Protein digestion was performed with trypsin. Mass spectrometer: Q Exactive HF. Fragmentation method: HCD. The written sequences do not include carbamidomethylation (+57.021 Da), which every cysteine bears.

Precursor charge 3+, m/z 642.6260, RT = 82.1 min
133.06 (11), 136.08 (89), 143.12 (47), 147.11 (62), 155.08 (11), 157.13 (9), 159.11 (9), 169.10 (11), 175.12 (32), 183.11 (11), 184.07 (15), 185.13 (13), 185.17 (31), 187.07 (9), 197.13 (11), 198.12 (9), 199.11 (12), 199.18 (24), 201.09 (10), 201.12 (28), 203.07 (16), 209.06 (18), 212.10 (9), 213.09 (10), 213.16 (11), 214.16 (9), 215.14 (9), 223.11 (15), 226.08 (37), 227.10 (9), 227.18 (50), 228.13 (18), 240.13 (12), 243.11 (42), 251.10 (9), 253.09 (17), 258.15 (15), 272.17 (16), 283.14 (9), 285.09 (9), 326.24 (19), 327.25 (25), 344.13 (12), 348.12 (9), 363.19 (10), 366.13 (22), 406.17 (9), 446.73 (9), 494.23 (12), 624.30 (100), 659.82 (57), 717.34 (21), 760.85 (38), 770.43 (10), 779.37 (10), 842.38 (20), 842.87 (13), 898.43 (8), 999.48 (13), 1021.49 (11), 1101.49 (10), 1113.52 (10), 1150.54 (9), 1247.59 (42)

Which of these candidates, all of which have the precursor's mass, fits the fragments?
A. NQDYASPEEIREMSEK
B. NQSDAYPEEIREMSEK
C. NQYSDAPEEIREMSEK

NQYSDAPEEIREMSEK, listed as C. Compare the matched b and y ions: 11 for A, 11 for B and 15 for C.

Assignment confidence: 0.99
Annotated peaks:
ion	m/z
y10++	624.30
immonium Y	136.08
y1	147.11
y11++	659.82
y10	1247.59
b2	243.11
y13++	760.85
b2-NH3	226.08
int. YSD	366.13
y12++	717.34
y14++	842.38
int. SD	203.07
y2-H2O	258.15
int. YS-CO	223.11
int. PE-CO	199.11
y4	494.23
y8	1021.49
int. AP	169.10
y3	363.19
y6	779.37
y9	1150.54
int. YSD-H2O	348.12
b3	406.17
int. DA	187.07
y7++	446.73
int. YS	251.10
int. PE	227.10